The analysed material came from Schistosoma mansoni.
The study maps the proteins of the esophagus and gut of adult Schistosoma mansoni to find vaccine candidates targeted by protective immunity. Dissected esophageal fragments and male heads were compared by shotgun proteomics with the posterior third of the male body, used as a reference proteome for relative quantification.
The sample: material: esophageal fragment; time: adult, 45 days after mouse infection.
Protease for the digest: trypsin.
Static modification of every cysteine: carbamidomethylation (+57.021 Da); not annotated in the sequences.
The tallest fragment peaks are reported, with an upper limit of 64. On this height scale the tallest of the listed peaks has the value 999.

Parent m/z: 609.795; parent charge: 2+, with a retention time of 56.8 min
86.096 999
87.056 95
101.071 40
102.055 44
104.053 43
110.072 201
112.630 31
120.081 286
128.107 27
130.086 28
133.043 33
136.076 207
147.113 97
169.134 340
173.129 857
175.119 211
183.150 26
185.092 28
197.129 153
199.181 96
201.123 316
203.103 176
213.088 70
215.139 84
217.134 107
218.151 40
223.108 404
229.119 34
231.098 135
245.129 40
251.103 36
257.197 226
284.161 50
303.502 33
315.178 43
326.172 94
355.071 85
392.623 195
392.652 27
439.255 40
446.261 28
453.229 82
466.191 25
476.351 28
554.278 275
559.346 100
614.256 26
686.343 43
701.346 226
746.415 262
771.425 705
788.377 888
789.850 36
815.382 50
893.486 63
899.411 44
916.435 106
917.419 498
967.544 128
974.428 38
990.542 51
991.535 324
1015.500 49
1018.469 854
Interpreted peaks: 175.119 y(1), 453.229 y(3), 554.278 y(4), 701.346 y(5), 788.377 y(6), 917.419 y(7), 1018.469 y(8), 201.123 b(2), 899.411 y(7)-H2O, 284.161 b(3)-H2O, 173.129 a(2), 197.129 int(LT-H2O), 203.103 int(TE-CO), 213.088 int(TE-H2O), 215.139 int(LT), 231.098 int(TE), 86.096 imm. L/I, 102.055 imm. E, 104.053 imm. M, 120.081 imm. F
Proposed peptide: SLTESFTFMR
Certainty: very strong
Modified residues: none
Monoisotopic mass: 1217.5751 Da
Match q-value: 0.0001